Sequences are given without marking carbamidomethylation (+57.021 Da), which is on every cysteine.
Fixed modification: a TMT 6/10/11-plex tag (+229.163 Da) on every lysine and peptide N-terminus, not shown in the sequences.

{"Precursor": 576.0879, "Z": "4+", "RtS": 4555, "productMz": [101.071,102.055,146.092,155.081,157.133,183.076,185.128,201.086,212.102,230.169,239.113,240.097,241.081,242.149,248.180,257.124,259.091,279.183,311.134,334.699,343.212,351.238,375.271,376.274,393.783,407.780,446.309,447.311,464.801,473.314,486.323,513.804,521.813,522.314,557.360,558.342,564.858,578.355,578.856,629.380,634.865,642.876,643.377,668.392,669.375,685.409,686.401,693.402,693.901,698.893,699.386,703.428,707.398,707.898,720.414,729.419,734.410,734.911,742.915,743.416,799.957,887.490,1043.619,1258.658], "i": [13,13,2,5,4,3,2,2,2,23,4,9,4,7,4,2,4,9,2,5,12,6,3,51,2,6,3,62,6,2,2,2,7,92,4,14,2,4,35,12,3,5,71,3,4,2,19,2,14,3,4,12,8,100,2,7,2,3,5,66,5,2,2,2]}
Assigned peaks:
  376.274 y1 +K
  447.311 y2 +A
  703.428 y4 +QQ
  351.238 b2^2 +NK
  407.780 b3^2 +L
  464.801 b4^2 +N
  1043.619 b5 +D
  522.314 b5^2
  578.856 b6^2 +L
  643.377 b7^2 +E
  707.898 b8^2 +E
  743.416 b9^2 +A
  799.957 b10^2 +L
  557.360 y3-18
  558.342 y3-17
  686.401 y4-17
  513.804 b5-17^2
  634.865 b7-17^2
  698.893 b8-18^2
  699.386 b8-17^2
  734.410 b9-18^2
  157.133 internal AL-28
  183.076 internal EA-18
  185.128 internal AL
  201.086 internal EA
  241.081 internal EE-18
  242.149 internal LQ
  257.124 internal QQ
  259.091 internal EE
  101.071 immonium Q
  102.055 immonium E
  230.169 intact tag
  734.911 b9-18^2 isotope
Proposed peptide: NKLNDLEEALQQAK, probability 0.99
Chemical formula: C92[13C]12H176N23[15N]3O31
Calculated monoisotopic mass: 2300.3308 Da
Mass error: -3.6 ppm
Share of listed intensity explained: 81%
Bonds covered: 11 of 13
Order not shown by the fragments: N1-K2

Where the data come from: Sample: Mus musculus. The sample: material: CD4+ T cell blasts; extract: streptavidin affinity purification; mixed: p110δ-AviTag vs control pull-down, unstimulated vs TCR-stimulated. Protease used: trypsin. The fragmentation method was HCD, and the measurements were made on Q Exactive Plus.